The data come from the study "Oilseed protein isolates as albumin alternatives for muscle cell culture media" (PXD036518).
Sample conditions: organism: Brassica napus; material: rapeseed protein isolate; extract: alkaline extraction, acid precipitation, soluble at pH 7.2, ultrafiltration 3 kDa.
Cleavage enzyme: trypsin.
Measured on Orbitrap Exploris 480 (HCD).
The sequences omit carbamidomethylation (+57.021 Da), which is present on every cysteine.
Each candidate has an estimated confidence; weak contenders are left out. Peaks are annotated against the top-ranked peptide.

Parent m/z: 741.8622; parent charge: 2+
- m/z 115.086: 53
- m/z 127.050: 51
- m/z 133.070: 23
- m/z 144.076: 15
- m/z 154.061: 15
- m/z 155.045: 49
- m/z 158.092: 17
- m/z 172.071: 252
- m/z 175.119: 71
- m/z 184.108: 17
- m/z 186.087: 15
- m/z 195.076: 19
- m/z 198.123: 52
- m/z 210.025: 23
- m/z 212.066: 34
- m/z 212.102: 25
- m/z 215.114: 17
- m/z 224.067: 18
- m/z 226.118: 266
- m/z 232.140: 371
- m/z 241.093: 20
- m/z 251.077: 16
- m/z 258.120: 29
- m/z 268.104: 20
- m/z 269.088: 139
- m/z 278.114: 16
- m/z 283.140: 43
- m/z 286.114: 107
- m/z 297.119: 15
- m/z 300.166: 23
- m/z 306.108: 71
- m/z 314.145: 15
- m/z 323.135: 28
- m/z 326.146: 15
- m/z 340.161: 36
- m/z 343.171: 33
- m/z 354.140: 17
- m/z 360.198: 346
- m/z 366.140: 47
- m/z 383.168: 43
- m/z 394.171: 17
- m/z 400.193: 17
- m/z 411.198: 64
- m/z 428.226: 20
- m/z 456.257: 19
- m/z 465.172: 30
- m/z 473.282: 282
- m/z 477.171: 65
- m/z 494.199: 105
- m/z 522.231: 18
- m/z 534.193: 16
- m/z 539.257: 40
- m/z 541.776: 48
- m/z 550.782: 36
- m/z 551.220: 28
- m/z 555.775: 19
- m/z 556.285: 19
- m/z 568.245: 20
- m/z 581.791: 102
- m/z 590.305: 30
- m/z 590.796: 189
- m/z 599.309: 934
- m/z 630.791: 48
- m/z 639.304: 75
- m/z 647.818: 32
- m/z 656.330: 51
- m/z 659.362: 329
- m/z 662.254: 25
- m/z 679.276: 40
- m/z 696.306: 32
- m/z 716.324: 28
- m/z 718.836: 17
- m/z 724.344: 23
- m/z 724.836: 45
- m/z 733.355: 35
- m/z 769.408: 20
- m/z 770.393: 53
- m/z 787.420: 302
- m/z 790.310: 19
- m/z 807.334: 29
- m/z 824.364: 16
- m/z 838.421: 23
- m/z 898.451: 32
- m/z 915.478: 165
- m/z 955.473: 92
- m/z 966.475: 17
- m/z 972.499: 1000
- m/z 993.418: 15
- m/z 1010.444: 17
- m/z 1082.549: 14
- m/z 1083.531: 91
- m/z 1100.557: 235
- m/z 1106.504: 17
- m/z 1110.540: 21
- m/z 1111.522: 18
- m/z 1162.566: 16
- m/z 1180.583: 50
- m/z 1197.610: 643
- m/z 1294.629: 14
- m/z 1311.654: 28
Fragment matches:
175.119 → y1
232.140 → y2
360.198 → y3
473.282 → y4
659.362 → y5
787.420 → y6
915.478 → y7
972.499 → y8
1100.557 → y9
550.782 → y9^2+
1197.610 → y10
599.309 → y10^2+
1311.654 → y11
656.330 → y11^2+
172.071 → b2
286.114 → b3
383.168 → b4
568.245 → b6
696.306 → b7
824.364 → b8
1010.444 → b9
158.092 → y1-17
215.114 → y2-17
343.171 → y3-17
456.257 → y4-17
770.393 → y6-17
898.451 → y7-17
955.473 → y8-17
1083.531 → y9-17
1180.583 → y10-17
590.796 → y10-17^2+
1294.629 → y11-17
647.818 → y11-17^2+
154.061 → b2-18
155.045 → b2-17
268.104 → b3-18
269.088 → b3-17
366.140 → b4-17
494.199 → b5-17
551.220 → b6-17
679.276 → b7-17
807.334 → b8-17
993.418 → b9-17
1106.504 → b10-17
144.076 → a2
258.120 → a3
733.355 → precursor-17^2+
184.108 → internal NP-28
186.087 → internal QG
198.123 → internal PQ-28
212.102 → internal NP
226.118 → internal PQ
283.140 → internal PQG
314.145 → internal QGQ
326.146 → internal NNP
340.161 → internal NPQ
411.198 → internal PQGQ
428.226 → internal QWL
539.257 → internal PQGQQ
556.285 → internal QQWL
Possible identities:
- GNNPQGQQWLQGR (secure, 99%)
Modifications: none; Molecular formula: C62H95N23O20; Intensity explained: 86%; Cleavages seen: 11 of 12; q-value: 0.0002; Peptide ends: one end was not made by the enzyme